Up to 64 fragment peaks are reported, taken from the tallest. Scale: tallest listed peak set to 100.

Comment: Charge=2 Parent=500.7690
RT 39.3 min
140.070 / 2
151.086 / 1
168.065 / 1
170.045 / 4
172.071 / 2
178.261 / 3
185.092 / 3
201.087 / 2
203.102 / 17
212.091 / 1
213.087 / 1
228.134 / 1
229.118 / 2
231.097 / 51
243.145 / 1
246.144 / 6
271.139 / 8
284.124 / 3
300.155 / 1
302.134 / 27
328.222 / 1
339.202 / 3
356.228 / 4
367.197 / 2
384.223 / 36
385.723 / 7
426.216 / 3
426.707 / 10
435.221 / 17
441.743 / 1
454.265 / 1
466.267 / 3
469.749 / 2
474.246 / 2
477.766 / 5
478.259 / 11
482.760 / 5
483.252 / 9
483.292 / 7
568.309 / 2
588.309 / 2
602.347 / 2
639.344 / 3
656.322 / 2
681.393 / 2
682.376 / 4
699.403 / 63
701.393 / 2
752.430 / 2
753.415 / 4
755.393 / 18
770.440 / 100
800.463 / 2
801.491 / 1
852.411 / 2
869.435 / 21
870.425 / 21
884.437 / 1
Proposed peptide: TEAPKEVNI
Confidence: near certain, 99%
Modifications: none
Calculated mass: 999.5237 Da
Precursor mass error: -0.2 ppm
Backbone bonds with an ion: 6 of 8
Source protein: Regulator of G-protein signaling 5 (RGS5, O15539)
Order not fixed by the main ion series: T1-E2, K5-E6
Annotated peaks: 201.09 is EA internal | 203.10 is a2 | 213.09 is b2-H2O | 228.13 is y2-H2O | 229.12 is y2-NH3 | 231.10 is b2 | 246.14 is y2 | 284.12 is b3-H2O | 302.13 is b3 | 385.72 is y7 2+ | 426.22 is b8-H2O 2+ | 426.71 is b8-NH3 2+ | 435.22 is b8 2+ | 454.27 is PKEV internal | 568.31 is PKEVN internal | 602.35 is y5 | 656.32 is b6 | 681.39 is y6-H2O | 682.38 is y6-NH3 | 699.40 is y6 | 752.43 is y7-H2O | 753.42 is y7-NH3 | 755.39 is b7 | 770.44 is y7 | 852.41 is b8-NH3 | 869.44 is b8

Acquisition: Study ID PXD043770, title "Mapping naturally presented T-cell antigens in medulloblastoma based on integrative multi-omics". Species sampled: Homo sapiens. Tissue lysed in CHAPS buffer; HLA-I (W6/32) and HLA-II (Tü39/L243) immunoaffinity purification, TFA elution, ultrafiltration; some ZipTip C18 desalted, others direct injection; label-free DDA on Orbitrap Fusion Lumos. Sample conditions: material: brain tumor tissue; clinical group: medulloblastoma; extract: HLA class I immunoprecipitation (W6/32). The analysis was done without digesting the sample with a protease. Fragmentation by CID; spectra measured on Orbitrap Fusion Lumos.